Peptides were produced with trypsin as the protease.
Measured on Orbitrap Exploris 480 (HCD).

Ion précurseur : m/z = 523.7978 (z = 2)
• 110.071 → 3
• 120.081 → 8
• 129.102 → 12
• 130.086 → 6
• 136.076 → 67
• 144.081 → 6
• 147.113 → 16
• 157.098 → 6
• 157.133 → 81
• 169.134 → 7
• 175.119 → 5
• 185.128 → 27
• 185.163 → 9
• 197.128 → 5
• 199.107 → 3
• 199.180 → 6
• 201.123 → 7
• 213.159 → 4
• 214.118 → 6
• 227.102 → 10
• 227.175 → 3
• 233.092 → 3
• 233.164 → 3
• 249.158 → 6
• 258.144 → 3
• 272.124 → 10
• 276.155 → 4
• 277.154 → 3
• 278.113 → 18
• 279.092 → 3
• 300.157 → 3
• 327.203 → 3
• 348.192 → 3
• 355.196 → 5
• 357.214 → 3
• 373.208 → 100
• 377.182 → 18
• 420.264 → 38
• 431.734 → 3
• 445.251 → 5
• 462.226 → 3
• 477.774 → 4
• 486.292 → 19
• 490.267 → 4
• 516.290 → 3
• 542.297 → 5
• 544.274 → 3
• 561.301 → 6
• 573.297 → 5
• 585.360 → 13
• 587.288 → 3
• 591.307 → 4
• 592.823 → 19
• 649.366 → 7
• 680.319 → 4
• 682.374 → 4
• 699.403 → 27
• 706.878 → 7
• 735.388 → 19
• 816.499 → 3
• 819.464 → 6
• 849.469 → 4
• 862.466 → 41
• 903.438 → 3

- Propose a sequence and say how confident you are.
  ALYNVIPEK 99%

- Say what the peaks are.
  373.208 y3, 157.133 a2, 136.076 immonium Y, 862.466 y7, 699.403 y6, 185.128 b2, 486.292 y4, 377.182 int. YNV, 278.113 int. YN, 147.113 y1, 585.360 y5, 129.102 y1-H2O, 227.102 int. PE, 185.163 int. VI-CO, 130.086 y1-NH3, 214.118 int. NV, 249.158 int. LY-CO, 561.301 b5, 355.196 y3-H2O, 213.159 int. VI, 490.267 int. LYNV, 276.155 y2, 682.374 y6-NH3, 199.107 int. PE-CO, 431.734 y7++, 544.274 b5-NH3, 258.144 y2-H2O, 327.203 int. NVI, 348.192 b3, 277.154 int. LY

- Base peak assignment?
  The ion y3 gives the peak at m/z 373.208; it corresponds to the last 3 residues (PEK), charge 1+.